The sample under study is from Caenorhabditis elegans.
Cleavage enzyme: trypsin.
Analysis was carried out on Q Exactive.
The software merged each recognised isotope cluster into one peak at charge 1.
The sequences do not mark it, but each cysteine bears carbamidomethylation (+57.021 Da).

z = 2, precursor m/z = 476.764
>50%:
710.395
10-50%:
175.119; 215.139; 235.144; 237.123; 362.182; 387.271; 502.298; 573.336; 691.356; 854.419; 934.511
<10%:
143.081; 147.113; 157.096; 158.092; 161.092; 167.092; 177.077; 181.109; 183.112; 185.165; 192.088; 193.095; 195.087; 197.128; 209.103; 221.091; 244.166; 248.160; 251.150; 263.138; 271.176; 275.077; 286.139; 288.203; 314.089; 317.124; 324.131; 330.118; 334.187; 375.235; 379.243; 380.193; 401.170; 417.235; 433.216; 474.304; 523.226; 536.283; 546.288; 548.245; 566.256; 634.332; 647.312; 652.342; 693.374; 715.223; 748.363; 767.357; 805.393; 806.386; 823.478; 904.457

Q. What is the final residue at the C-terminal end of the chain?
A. R (arginine).

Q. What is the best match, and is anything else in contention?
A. EIHADVLR
Estimated probability: 99%

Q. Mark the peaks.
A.
y1	175.119
y2	288.203
y3	387.271
y4	502.298
y5	573.336
y6	710.395
y7	823.478
b3	380.193
b5	566.256
y1-NH3	158.092
y2-NH3	271.176
y6-NH3	693.374
b3-H2O	362.182
b4-H2O	433.216
b5-H2O	548.245
b6-H2O	647.312
a2	215.139
int(HA-CO)	181.109
int(HA)	209.103
int(IH)	251.150
int(ADV)	286.139
int(HAD)	324.131

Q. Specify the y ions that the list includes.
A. y1, y2, y3, y4, y5, y6 and y7.